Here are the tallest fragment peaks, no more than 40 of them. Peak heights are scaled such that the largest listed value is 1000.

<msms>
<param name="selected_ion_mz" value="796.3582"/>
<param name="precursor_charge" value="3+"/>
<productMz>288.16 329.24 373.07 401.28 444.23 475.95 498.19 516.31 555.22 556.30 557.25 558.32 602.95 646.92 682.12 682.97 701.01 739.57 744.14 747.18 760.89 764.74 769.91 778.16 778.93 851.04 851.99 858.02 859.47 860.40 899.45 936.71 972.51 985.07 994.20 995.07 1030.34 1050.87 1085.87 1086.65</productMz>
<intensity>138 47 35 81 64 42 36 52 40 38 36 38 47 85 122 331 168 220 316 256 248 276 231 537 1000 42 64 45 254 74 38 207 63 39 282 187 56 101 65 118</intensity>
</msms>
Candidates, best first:
* SEAIDGN(+0.98)GEIKGENIDADNDGPR	70%
* SEAIDGNGEIKGEN(+0.98)IDADNDGPR	20%
The fragments leave the site open.
From protein: Transcription regulatory protein SNF2 (SNF2, P22082) | Position in protein: 1395-1417 | Measured neutral mass: 2386.053 Da
Peak annotations for the first candidate:
b3 288.16
y3 329.24
b4 401.28
y4 444.23
b5-H2O 498.19
b5 516.31
b6-H2O 555.22
y13^2 or y20^3 701.01
b15^2 764.74
b17^2 858.02
y8 859.47
y8 M+1 860.40
y18^2 936.71
y19-H2O^2 985.07
y19^2 994.20
y20^2 1050.87

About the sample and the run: Material from Saccharomyces cerevisiae was analysed. Experimental condition: material: Snf2-GFP affinity purification; extract: GFP nanobody pull-down, in-gel trypsin digest. The protease used was trypsin. MS used: Orbitrap Fusion. Fragment m/z values are accurate only to about 0.5.